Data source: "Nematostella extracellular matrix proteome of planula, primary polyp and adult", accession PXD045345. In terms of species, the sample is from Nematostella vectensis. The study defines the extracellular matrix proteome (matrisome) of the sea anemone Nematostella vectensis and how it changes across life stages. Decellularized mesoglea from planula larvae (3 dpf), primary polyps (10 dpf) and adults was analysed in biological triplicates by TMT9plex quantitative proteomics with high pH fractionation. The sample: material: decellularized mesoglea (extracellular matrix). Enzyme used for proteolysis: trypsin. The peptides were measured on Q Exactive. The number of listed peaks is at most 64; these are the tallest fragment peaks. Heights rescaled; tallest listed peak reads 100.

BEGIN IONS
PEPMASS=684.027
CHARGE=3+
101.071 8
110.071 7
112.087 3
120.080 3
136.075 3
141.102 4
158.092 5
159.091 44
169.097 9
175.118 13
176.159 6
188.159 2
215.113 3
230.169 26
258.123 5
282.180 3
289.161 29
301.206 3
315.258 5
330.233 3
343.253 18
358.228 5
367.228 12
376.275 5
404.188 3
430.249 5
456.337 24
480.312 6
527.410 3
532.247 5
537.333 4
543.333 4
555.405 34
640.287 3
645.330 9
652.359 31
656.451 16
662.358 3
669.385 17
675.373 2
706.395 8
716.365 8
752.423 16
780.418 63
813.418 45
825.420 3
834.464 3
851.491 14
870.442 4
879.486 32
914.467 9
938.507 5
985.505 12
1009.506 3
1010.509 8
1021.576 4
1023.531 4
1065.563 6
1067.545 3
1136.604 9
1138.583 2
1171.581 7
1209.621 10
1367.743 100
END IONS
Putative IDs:
1. [TMT6plex]-HLGDQVWATPALQDGGR (almost certain, 99%)
Elemental formula: C87[13C]4H141N26[15N]O27
Intensity explained: 58%
Bond coverage: 15 of 16
Protein's organism: Nematostella vectensis
Stretches of unproven order: none
Peak assignments: [(780.418, "b5"), (813.418, "y8"), (159.091, "W immonium"), (879.486, "b6"), (652.359, "b4"), (289.161, "y3"), (230.169, "intact tag"), (752.423, "a5"), (851.491, "a6"), (175.118, "y1"), (985.505, "y10"), (367.228, "b1"), (1136.604, "b8"), (645.330, "y6"), (914.467, "y9"), (169.097, "internal-PA"), (716.365, "y7"), (101.071, "Q immonium"), (1171.581, "y11"), (110.071, "H immonium"), (480.312, "b2"), (1065.563, "b7"), (158.092, "y1-NH3"), (532.247, "y5"), (258.123, "internal-WA"), (141.102, "internal-PA-CO"), (537.333, "b3"), (112.087, "R-NH3 immonium"), (404.188, "y4"), (215.113, "y2-NH3"), (282.180, "internal-PAL")]